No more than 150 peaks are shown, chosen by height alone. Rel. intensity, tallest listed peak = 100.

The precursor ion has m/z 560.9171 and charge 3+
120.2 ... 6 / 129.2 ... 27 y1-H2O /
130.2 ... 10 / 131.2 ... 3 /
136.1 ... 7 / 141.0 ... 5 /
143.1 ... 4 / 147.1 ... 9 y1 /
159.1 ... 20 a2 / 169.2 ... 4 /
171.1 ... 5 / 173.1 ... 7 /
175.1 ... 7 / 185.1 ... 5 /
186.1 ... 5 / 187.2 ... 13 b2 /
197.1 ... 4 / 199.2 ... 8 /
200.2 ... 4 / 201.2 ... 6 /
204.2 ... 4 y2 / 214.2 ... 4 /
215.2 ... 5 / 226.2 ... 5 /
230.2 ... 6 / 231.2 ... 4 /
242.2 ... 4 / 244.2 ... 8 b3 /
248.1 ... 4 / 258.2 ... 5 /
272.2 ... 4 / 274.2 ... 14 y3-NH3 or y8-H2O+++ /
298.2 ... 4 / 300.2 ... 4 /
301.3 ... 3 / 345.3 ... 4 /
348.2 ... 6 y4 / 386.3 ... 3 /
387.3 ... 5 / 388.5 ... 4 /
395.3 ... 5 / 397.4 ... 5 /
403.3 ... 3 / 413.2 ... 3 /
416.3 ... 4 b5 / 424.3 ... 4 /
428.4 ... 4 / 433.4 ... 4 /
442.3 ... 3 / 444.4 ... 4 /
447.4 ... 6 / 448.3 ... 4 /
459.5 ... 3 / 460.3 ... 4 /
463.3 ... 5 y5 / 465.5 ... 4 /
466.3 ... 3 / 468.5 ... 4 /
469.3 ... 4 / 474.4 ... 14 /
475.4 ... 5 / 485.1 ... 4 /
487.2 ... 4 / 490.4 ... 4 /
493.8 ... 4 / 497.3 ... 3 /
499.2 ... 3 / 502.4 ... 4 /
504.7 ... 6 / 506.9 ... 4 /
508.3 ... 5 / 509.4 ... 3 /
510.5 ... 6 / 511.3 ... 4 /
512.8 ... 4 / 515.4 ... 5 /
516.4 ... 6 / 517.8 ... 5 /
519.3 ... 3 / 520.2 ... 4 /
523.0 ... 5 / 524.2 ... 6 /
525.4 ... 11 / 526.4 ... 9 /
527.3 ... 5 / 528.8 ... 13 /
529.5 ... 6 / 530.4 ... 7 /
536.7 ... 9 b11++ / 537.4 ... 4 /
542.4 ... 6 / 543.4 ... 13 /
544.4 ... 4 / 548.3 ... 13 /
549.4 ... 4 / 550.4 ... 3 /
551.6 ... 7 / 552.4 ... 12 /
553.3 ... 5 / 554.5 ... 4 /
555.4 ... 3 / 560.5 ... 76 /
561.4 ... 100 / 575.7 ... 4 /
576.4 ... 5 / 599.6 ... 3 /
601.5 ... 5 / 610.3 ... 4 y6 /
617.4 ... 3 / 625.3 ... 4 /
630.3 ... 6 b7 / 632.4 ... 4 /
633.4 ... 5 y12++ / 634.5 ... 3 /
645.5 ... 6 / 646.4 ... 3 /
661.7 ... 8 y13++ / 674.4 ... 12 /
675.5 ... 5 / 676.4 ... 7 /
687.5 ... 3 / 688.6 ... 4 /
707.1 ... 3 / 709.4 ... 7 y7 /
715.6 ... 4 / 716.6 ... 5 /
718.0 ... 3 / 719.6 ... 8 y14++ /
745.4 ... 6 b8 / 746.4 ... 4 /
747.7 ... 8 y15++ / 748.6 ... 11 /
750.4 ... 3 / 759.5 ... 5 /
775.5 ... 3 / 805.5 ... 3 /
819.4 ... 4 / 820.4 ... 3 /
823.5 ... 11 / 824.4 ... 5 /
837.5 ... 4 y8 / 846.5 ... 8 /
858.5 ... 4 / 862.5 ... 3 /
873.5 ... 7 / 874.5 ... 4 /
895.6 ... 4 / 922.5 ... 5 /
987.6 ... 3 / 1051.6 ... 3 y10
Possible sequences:
1. DAGDGDVDVKVM[Oxidation]DGSGK, probability 99%
Modifications: oxidation on M12; Chemical formula: C66H109N19O30S; Theoretical neutral mass: 1679.7308 Da; Intensity explained: 18%; Observed mass: 1679.729 Da

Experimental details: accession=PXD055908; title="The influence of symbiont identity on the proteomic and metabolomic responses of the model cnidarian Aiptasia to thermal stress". The origin of the sample is Exaiptasia diaphana. Sample conditions: material: host tissue fraction (symbionts removed). The sample was digested using trypsin. These are HCD spectra acquired on Orbitrap Fusion Lumos. Fragment tolerance: 0.5 m/z.